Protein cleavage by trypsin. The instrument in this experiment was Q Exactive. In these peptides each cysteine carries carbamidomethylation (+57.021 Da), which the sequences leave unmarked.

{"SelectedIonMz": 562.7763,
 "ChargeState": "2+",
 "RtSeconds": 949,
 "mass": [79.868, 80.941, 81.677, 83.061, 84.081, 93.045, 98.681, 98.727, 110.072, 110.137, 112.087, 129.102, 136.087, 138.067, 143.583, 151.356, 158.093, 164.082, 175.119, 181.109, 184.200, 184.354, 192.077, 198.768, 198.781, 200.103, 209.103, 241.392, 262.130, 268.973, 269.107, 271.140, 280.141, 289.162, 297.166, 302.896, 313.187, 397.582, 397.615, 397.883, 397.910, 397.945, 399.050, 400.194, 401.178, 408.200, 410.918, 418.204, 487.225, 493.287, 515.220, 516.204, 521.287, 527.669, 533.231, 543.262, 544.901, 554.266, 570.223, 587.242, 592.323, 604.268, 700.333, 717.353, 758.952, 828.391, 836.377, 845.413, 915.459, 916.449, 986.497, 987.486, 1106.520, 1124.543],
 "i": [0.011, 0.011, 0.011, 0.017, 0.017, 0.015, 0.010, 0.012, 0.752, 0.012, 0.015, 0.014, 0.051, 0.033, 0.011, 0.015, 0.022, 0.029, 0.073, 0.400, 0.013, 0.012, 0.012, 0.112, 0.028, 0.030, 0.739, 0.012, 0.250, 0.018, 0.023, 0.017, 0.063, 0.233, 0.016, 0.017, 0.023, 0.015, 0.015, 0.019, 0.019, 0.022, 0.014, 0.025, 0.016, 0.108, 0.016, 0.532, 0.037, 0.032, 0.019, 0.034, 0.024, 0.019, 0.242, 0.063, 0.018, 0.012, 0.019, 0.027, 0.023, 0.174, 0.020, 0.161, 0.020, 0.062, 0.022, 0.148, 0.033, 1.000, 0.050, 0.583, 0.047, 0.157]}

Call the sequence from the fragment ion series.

Converting the precursor at m/z 562.7763 (2+) to neutral mass gives 1123.538 Da.

Take water plus a proton (19.018) as the start and read the y series from the C-terminus:
y1 175.119: +156.101 = R
y2 289.162: +114.043 = N
y3 418.204: +129.042 = E
y4 533.231: +115.027 = tentatively D
y5 604.268: +71.037 = A
y6 717.353: +113.085 = L/I
y7 845.413: +128.060 = Q
y8 916.449: +71.036 = A
y9 987.486: +71.037 = A
MH+ minus the last y ion: 137.06 = H

b ions: N-terminus first, starting mass one proton (1.007):
b2 209.103: +208.096 = perhaps A + H (order unknown)
b3 280.141: +71.038 = A
b4 408.200: +128.059 = Q
b5 521.287: +113.087 = L/I
b6 592.323: +71.036 = A

So far the sequence reads HAAQLA{115.027}ENR, with masses in place of the unread parts. L stands for leucine or isoleucine, which have the same mass.

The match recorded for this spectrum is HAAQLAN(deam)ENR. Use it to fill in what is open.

115.027 = N(deam) (calculated 115.027)
The peptide's calculated mass is 1123.537 Da.

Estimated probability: 0.99
Fragment assignments:
ion	m/z
y1 +R	175.119
y2 +N	289.162
y3 +E	418.204
y4 +N(deam)	533.231
y5 +A	604.268
y6 +L	717.353
y7 +Q	845.413
y8 +A	916.449
y9 +A	987.486
b2 +HA	209.103
b3 +A	280.141
b4 +Q	408.200
b5 +L	521.287
b6 +A	592.323
y1-NH3	158.093
y3-H2O	400.194
y3-NH3	401.178
y4-H2O	515.220
y4-NH3	516.204
y5-NH3	587.242
y6-NH3	700.333
y7-NH3	828.391
b3-H2O	262.130
a2	181.109
a5	493.287
prec-NH3++	554.266
prec	1124.543
internal-AQ	200.103
internal-AAQ	271.140
internal-AQL	313.187
H immonium	110.072
R-NH3 immonium	112.087